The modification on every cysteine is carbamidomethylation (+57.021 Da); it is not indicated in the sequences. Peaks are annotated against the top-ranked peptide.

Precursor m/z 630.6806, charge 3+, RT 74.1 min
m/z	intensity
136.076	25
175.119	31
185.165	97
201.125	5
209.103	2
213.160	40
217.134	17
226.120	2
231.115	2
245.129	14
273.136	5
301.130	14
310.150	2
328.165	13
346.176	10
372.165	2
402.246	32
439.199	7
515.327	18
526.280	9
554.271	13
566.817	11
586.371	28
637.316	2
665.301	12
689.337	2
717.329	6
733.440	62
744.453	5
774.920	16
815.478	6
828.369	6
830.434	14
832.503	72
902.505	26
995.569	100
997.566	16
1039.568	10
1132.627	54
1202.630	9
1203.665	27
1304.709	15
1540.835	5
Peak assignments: 175.12 = y1 +R | 402.25 = y4 +GVA | 515.33 = y5 +L | 586.37 = y6 +A | 733.44 = y7 +F | 832.50 = y8 +V | 995.57 = y9 +Y | 1132.63 = y10 +H | 566.82 = y10++ | 1203.67 = y11 +A | 1304.71 = y12 +T | 774.92 = y14++ +PF | 213.16 = b2 +IV | 815.48 = y8-NH3 | 830.43 = y15-H2O++ | 185.17 = a2 | 209.10 = int. AH | 217.13 = int. PF-CO | 245.13 = int. PF | 273.14 = int. HY-CO | 301.13 = int. HY | 310.15 = int. TAH | 328.17 = int. PFT-H2O | 346.18 = int. PFT | 372.17 = int. AHY | 554.27 = int. PFTAH | 136.08 = Y immonium
Matches:
#1 IVEPFTAHYVFALGVAR (confidence 99%)
Modified residues: none
Error: +0.0 ppm
Cleavages seen: 12 of 16
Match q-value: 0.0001
Order not shown by the fragments: I1-V2, P4-F5, G14-A16

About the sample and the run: Sample: Arabidopsis thaliana. Recorded for this sample: strain: Col-0; material: roots; treatment: naphthyl acetic acid; dose: 5 µM; time: 3 days after treatment (17 days growth); medium: 0.3x Murashige and Skoog, 1% sucrose, liquid; extract: anti-GFP co-immunoprecipitation of crosslinked microsomes. Digestion was done with trypsin. Source instrument: Q Exactive.